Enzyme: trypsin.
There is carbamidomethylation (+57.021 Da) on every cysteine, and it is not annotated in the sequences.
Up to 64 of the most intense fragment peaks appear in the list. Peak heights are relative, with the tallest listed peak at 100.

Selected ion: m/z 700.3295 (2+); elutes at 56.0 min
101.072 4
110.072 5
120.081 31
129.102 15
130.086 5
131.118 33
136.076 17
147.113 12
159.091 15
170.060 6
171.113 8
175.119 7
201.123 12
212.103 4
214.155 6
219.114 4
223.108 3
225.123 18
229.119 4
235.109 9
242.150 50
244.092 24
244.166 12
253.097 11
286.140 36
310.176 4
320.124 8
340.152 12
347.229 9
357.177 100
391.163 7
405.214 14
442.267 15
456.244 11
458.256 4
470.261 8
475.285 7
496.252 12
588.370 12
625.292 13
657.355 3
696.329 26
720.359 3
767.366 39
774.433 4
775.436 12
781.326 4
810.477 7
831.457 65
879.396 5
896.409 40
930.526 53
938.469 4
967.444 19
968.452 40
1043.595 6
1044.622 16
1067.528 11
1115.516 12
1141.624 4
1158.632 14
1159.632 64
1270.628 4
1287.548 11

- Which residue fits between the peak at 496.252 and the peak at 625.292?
  The spacing of 129.040 matches glutamate (E), whose residue mass is 129.043.

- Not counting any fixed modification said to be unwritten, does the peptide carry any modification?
  Negative.

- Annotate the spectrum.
  175.12  y1 +R
496.25  y4 +SFS
625.29  y5 +E
696.33  y6 +A
767.37  y7 +A
896.41  y8 +E
967.44  y9 +A
171.11  b2 +LG
286.14  b3 +D
340.15  y6-NH3 2+
320.12  int(GDF)
391.16  int(GDFA)
120.08  imm F

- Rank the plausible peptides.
  - LGDFAEAAESFSR, probability 99%